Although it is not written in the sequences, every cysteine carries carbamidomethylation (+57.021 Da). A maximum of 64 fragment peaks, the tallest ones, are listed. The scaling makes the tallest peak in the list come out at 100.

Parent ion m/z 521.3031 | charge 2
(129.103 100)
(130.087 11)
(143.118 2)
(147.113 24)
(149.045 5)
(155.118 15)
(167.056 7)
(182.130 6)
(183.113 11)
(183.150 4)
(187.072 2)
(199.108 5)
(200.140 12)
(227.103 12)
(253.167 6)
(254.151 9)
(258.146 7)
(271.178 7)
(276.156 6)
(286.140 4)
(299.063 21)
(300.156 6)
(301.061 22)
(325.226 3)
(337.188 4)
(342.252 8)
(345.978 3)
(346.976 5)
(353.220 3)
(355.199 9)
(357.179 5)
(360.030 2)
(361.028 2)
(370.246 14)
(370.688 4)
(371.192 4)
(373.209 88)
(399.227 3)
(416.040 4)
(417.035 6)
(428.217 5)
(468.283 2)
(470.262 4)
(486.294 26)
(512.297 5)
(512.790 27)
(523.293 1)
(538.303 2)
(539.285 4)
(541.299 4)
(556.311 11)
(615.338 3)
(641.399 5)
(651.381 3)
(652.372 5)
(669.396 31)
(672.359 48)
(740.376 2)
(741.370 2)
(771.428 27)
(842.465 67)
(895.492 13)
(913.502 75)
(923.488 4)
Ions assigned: 147.113 is y1 +K, 276.156 is y2 +E, 373.209 is y3 +P, 486.294 is y4 +L, 615.338 is y5 +E, 672.359 is y6 +G, 771.428 is y7 +V, 842.465 is y8 +A, 913.502 is y9 +A, 200.140 is b2 +KA, 271.178 is b3 +A, 370.246 is b4 +V, 556.311 is b6 +GE, 669.396 is b7 +L, 895.492 is b9 +PE, 129.103 is y1-H2O, 130.087 is y1-NH3, 258.146 is y2-H2O, 355.199 is y3-H2O, 468.283 is y4-H2O, 182.130 is b2-H2O, 183.113 is b2-NH3, 253.167 is b3-H2O, 254.151 is b3-NH3, 353.220 is b4-NH3, 538.303 is b6-H2O, 539.285 is b6-NH3, 651.381 is b7-H2O, 652.372 is b7-NH3, 342.252 is a4, 641.399 is a7, 512.297 is p-H2O^2, 512.790 is p-NH3^2, 187.072 is int(GE), 199.108 is int(PE-CO), 227.103 is int(PE), 286.140 is int(VGE), 300.156 is int(GEL), 357.179 is int(AVGE), 399.227 is int(VGEL)
Ranking:
1) KAAVGELPEK (confident)
Modifications: none
Monoisotopic mass: 1040.5866 Da
Share of listed intensity explained: 84%
Observed mass: 1040.592 Da
Order taken from the database: none

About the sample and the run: The sample derives from Homo sapiens. The method of fragmentation was HCD.